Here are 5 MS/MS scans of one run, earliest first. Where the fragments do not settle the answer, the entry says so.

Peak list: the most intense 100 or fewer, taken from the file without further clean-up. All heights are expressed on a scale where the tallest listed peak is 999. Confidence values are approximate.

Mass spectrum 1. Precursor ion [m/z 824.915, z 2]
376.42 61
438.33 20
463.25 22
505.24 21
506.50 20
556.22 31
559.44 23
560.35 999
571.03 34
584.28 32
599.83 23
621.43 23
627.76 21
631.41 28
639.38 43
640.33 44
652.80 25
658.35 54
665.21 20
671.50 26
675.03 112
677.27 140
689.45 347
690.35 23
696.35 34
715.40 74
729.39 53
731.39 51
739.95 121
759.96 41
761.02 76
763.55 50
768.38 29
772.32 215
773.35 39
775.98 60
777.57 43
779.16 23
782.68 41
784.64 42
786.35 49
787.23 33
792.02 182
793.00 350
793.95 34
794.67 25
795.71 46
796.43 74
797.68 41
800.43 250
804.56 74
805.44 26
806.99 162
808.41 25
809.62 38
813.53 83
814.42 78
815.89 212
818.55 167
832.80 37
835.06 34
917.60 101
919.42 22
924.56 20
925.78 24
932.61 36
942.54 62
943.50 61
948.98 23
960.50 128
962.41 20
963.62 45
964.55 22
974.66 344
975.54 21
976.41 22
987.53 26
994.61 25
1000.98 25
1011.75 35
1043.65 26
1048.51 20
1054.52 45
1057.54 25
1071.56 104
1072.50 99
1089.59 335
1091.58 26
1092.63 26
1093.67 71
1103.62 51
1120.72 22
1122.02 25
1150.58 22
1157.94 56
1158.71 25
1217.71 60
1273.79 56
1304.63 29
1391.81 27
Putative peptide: GISSSNEGVEEPSK[TMT6plex]
Posterior probability: 99%
Organism: Homo sapiens
What each peak is:
ion	m/z
y1	376.42
y3	560.35
y4	689.45
y5	818.55
y6	917.60
y7	974.66
y8	1103.62
y9	1217.71
y10	1304.63
y11	1391.81
y12++	739.95
b10	960.50
b11	1089.59
y4-H2O	671.50
y5-H2O	800.43
b7-NH3	658.35
b8-NH3	715.40
b9-H2O	813.53
b10-H2O	942.54
b11-H2O	1071.56
precursor-H2O++	815.89
y4 M+1	690.35
y7 M+1	975.54

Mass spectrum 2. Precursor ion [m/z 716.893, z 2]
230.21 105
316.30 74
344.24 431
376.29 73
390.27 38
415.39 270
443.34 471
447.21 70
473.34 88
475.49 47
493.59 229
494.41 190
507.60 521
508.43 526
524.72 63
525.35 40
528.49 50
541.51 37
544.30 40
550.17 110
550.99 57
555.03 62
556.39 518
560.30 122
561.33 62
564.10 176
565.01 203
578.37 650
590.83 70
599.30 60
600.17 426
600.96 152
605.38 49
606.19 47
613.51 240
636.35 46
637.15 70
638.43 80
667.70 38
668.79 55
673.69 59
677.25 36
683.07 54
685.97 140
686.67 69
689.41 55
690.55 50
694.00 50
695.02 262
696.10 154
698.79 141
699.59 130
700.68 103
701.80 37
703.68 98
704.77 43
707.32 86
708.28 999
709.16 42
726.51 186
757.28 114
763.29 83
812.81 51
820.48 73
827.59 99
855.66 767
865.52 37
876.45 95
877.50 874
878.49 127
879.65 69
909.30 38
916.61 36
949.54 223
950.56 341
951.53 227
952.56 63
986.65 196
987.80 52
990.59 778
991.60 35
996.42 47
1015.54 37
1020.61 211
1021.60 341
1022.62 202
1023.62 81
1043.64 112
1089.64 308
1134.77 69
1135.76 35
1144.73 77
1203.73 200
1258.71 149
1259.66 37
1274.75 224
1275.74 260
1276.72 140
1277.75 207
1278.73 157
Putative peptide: [TMT6plex]-NVIGLQ[Deamidated]MGTNR
Posterior probability: 99%
Organism: Homo sapiens
What each peak is:
ion	m/z
y3	390.27
y4	447.21
y5	578.37
y6	707.32
y7	820.48
y8	877.50
y9	990.59
y10	1089.64
b1	344.24
b2	443.34
b3	556.39
b4	613.51
b5	726.51
b6	855.66
b7	986.65
b8	1043.64
b9	1144.73
b10	1258.71
y5-H2O	560.30
y6-H2O	689.41
a1	316.30
a2	415.39
a3	528.49
a6	827.59
precursor-H2O++	708.28
y8 M+1	878.49
b7 M+1	987.80
y9 M+1	991.60
b10 M+1	1259.66

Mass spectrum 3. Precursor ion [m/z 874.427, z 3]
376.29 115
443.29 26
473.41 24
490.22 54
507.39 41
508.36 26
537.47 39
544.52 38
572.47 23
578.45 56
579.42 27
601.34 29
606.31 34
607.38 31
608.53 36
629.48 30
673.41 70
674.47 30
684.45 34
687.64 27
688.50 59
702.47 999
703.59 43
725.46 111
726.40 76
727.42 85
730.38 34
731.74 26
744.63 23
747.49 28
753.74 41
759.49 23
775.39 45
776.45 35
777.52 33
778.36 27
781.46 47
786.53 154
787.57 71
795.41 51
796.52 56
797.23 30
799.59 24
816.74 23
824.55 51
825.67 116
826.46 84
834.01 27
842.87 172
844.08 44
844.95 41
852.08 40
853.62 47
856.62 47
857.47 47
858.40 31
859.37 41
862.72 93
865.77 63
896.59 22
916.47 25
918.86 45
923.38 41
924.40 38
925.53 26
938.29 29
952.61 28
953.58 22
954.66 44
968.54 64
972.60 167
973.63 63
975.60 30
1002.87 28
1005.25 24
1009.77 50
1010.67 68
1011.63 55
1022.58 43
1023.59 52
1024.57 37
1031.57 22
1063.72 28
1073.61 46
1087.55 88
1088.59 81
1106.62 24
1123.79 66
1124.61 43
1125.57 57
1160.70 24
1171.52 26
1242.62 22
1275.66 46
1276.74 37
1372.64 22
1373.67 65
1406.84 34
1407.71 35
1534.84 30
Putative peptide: [TMT6plex]-DNLTLWTSDMQGD[Dehydrated]GEEQNK[TMT6plex]
Posterior probability: 80%
Not ruled out: [TMT6plex]-DNLTLWTSDMQGDGE[Dehydrated]EQNK[TMT6plex] (prob. 10%)
Positional isomers that this scan does not fully resolve.
Organism: Homo sapiens
What each peak is for the leading candidate:
ion	m/z
y1	376.29
y4	747.49
y8	1087.55
y13++	825.67
b4	673.41
b5	786.53
b6	972.60
b7	1073.61
b8	1160.70
b9	1275.66
b11	1534.84
y3-NH3	601.34
y4-NH3	730.38
y6-NH3	916.47
b4 M+1	674.47
b5 M+1	787.57
b6 M+1	973.63
b9 M+1	1276.74

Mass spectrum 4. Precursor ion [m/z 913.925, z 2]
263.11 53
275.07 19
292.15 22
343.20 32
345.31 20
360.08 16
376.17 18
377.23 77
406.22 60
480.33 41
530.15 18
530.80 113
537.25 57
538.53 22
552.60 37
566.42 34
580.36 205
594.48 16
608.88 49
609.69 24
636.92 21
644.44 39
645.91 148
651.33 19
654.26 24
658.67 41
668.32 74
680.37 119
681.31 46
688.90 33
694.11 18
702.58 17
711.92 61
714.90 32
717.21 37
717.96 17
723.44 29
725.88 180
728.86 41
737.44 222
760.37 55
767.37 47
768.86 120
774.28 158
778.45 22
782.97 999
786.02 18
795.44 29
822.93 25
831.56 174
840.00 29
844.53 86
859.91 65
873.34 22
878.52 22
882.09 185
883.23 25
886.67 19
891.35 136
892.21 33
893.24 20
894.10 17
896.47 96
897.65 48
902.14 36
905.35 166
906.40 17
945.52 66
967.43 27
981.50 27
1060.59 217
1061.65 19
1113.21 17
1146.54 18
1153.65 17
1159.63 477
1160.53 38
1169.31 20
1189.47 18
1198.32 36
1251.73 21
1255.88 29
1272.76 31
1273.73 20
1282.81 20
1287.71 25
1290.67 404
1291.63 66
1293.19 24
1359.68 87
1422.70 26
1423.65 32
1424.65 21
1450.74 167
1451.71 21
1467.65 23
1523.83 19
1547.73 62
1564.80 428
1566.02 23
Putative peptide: [TMT6plex]-LHNSYTDVMC[Carbamidomethyl]NPF
Posterior probability: 99%
Organism: Homo sapiens
What each peak is:
ion	m/z
y2	263.11
y3	377.23
y4	537.25
y5	668.32
y6	767.37
b1	343.20
b2	480.33
b5	844.53
b6	945.52
b7	1060.59
b7++	530.80
b8	1159.63
b8++	580.36
b9	1290.67
b9++	645.91
b10	1450.74
b10++	725.88
b11	1564.80
b11++	782.97
b12++	831.56
y12-NH3	1467.65
b9-H2O	1272.76
b11-NH3	1547.73
a3	566.42
a10	1422.70
b7 M+1	1061.65
b8 M+1	1160.53
b9 M+1	1291.63
b10 M+1	1451.71

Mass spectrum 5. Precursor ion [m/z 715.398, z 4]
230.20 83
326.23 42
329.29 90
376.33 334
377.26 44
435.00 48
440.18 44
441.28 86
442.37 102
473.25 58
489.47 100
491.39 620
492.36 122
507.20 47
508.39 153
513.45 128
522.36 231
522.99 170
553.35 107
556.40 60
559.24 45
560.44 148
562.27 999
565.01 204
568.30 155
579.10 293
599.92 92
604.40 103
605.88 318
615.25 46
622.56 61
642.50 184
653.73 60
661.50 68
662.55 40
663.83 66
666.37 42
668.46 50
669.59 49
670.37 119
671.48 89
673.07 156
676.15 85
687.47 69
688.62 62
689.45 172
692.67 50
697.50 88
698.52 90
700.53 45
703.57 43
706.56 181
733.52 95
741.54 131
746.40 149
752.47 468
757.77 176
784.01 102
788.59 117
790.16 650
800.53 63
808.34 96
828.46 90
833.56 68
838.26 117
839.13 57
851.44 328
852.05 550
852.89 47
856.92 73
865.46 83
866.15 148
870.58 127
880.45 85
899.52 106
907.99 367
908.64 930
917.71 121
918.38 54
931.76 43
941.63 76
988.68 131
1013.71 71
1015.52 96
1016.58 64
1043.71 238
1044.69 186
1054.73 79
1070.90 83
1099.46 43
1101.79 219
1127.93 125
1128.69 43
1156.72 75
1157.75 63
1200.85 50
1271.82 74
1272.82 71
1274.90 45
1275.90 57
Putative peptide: [TMT6plex]-EPDVSEELDTK[TMT6plex]LPLDGGLDK[TMT6plex] with an M+1 precursor
Posterior probability: 99%
Organism: Homo sapiens
What each peak is:
ion	m/z
y1	376.33
y2	491.39
y3	604.40
y4	661.50
y6	833.56
y8	1043.71
y8++	522.36
y9	1156.72
y9++	579.10
y10++	757.77
y11++	808.34
y12++	865.46
b4	670.37
b7	1015.52
b10++	673.07
b11++	851.44
b12++	907.99
b15++	1070.90
b16++	1099.46
b17++	1127.93
y5-H2O	700.53
b3-H2O	553.35
a4	642.50
y1 M+1	377.26
y2 M+1	492.36
b7 M+1	1016.58
y8 M+1	1044.69
y9 M+1	1157.75

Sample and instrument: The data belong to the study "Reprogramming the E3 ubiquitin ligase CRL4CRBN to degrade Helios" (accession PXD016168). The sample was taken from Homo sapiens. Proteolysis: trypsin. Spectra from Orbitrap Fusion Lumos, fragmentation method CID. Fragment masses are of low resolution, good to about 0.5 m/z.